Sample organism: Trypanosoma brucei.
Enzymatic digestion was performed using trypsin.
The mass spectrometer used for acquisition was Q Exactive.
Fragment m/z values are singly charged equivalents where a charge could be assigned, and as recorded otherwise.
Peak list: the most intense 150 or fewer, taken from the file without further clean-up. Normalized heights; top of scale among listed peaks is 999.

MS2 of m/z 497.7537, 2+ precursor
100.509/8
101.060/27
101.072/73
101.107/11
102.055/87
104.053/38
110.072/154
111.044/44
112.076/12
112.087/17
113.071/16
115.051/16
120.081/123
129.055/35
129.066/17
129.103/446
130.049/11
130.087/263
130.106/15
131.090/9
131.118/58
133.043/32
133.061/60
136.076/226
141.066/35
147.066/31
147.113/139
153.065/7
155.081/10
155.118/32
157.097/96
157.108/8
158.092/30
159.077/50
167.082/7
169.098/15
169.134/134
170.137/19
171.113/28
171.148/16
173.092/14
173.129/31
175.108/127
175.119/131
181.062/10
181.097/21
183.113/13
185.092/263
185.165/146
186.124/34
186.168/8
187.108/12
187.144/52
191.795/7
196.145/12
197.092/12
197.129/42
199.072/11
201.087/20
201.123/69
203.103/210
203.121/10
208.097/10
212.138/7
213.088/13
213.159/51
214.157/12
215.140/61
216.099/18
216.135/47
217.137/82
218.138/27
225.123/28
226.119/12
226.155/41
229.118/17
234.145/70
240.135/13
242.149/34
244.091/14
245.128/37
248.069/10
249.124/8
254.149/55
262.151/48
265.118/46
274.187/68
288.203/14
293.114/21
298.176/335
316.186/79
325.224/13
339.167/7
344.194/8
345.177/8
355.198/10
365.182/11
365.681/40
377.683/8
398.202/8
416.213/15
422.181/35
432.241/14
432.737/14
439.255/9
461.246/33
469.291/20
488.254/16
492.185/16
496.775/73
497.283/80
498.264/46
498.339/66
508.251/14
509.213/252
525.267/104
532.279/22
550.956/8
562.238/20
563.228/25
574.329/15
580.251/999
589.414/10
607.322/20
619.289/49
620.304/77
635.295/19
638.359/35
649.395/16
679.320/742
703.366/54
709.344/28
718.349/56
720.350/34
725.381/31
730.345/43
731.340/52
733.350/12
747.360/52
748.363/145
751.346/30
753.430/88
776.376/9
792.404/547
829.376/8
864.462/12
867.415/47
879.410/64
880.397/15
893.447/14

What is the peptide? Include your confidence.
TTLVASC[+57.0215]SR
Confidence: 99%

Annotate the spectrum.
112.087 imm R-NH3, 133.043 imm C(cam), 141.066 internal AS-H2O, 157.108 y1-H2O+, 158.092 y1-NH3+, 159.077 internal AS, 171.113 internal VA, 175.108 a2+, 175.119 y1+, 185.092 b2-H2O+, 185.165 internal LV-CO, 186.168 internal LV-CO M+1, 187.144 internal TL-CO, 197.129 internal TL-H2O, 203.103 b2+, 213.159 internal LV, 215.140 internal TL, 245.128 y2-NH3+, 248.069 internal SC[+57.0215], 262.151 y2+, 298.176 b3-H2O+, 316.186 b3+, 422.181 y3+, 492.185 y4-NH3+, 509.213 y4+, 562.238 y5-H2O+, 563.228 y5-NH3+, 580.251 y5+, 679.320 y6+, 733.350 b7+, 792.404 y7+, 893.447 y8+